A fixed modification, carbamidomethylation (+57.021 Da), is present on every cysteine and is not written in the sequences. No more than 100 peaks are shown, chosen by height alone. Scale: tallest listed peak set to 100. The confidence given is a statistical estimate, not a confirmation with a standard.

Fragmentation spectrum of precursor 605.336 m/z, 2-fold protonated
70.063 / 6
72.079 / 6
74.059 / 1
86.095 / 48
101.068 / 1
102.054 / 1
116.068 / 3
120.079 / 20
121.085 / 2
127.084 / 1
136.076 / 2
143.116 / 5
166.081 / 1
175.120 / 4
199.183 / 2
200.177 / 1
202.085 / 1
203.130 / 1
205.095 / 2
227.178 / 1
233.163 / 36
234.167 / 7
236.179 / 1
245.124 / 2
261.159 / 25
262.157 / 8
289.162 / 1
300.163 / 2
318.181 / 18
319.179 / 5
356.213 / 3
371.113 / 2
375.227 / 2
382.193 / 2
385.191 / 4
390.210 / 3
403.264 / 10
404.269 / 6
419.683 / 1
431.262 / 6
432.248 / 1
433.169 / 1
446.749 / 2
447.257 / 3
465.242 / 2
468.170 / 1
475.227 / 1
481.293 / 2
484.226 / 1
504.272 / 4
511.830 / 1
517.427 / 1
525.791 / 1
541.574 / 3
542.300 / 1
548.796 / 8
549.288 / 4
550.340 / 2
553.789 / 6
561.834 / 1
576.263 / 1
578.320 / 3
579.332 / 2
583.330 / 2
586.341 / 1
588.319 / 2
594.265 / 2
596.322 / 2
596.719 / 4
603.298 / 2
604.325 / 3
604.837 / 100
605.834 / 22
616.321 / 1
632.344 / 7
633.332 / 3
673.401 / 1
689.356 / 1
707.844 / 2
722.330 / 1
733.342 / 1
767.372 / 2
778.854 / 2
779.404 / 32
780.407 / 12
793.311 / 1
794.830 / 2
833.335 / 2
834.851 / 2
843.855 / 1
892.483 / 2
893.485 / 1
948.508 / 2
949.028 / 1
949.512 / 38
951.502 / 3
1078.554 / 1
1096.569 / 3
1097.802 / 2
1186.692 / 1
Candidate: LFGIFQELSR 99%
Chemical formula: C57H88N14O15 | Calculated monoisotopic mass: 1208.6554 Da | Matched intensity: 50% | Bonds covered: 9 of 9 | Protein match: Serine protease (spi, I3R703) | Species: Haloferax mediterranei | Observed mass: 1208.657 Da
What each peak is: [(86.095, "imm(L/I)"), (102.054, "imm(E)"), (120.079, "imm(F)"), (175.120, "y1"), (233.163, "a2"), (234.167, "a2 isotope"), (245.124, "y2-NH3"), (261.159, "b2"), (318.181, "b3"), (375.227, "y3"), (390.210, "y6^2+"), (431.262, "b4"), (446.749, "y7^2+"), (504.272, "y4"), (548.796, "y9^2+"), (596.322, "prec-H2O^2+"), (632.344, "y5"), (689.356, "b6-NH3"), (779.404, "y6"), (780.407, "y6 isotope"), (892.483, "y7"), (893.485, "y7 isotope"), (948.508, "b8"), (949.512, "y8"), (1078.554, "y9-H2O"), (1096.569, "y9")]

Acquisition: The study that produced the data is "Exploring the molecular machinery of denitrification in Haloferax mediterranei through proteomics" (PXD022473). In terms of species, the sample is from Haloferax mediterranei ATCC 33500. Conditions of this sample: strain: R-4 (ATCC 33500); material: membrane fraction (detergent micelles); genotype: wild type; treatment: anaerobic with 50 mM nitrate (denitrifying); time: 6 days anaerobic incubation; medium: 20% salt water with 0.5% yeast extract; extract: Triton X-100 solubilised membrane proteins; method: reversed-phase peptide LC, positive ESI QTOF, Auto MS/MS. Digestion protease: trypsin. These are CID spectra.